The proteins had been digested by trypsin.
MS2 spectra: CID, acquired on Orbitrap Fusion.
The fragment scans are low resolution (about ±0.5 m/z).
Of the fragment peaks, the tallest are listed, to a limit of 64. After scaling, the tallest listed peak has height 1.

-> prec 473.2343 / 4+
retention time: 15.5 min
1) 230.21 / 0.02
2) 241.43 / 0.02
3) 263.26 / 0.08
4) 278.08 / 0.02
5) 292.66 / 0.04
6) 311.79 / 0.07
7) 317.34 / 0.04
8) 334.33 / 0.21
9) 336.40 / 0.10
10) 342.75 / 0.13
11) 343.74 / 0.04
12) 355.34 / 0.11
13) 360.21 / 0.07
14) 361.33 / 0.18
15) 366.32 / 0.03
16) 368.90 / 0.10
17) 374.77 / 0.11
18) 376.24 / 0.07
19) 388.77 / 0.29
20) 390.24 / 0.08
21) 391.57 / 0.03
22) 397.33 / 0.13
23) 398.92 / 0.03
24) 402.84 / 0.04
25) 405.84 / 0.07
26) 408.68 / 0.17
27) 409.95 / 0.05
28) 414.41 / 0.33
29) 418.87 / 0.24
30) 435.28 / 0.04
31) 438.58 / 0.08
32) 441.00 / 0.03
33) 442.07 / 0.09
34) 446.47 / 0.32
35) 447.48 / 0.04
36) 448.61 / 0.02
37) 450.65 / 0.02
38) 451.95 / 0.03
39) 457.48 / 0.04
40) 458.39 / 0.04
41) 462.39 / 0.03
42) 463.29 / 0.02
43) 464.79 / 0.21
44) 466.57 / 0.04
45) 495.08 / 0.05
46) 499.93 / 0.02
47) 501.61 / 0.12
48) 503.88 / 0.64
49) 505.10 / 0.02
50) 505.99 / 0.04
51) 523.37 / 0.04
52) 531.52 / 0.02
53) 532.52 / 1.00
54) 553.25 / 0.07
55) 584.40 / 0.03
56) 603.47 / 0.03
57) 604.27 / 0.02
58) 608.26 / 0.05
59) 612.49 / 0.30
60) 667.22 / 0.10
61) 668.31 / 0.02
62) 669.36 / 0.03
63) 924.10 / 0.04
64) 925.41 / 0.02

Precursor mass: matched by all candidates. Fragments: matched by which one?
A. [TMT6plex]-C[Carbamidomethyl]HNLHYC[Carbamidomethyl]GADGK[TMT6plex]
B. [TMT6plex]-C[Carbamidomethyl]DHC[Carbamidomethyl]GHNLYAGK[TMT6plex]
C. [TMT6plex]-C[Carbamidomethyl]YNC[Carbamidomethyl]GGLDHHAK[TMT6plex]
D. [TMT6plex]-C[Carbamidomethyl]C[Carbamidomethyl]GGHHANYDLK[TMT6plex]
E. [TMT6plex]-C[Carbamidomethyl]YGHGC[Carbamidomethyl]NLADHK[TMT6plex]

[TMT6plex]-C[Carbamidomethyl]YNC[Carbamidomethyl]GGLDHHAK[TMT6plex], candidate C.

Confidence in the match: confident
Ions assigned: 334.33: b3^2, 336.40: y7^3, 355.34: y8^3, 361.33: y4^2, 376.24: y1, 390.24: b1, 408.68: y9^3, 414.41: b4^2, 418.87: y5^2, 446.47: y10^3, 503.88: y7^2, 532.52: y8^2, 553.25: b2, 584.40: y3, 612.49: y9^2, 667.22: b3, 668.31: b3+i, 669.36: y10^2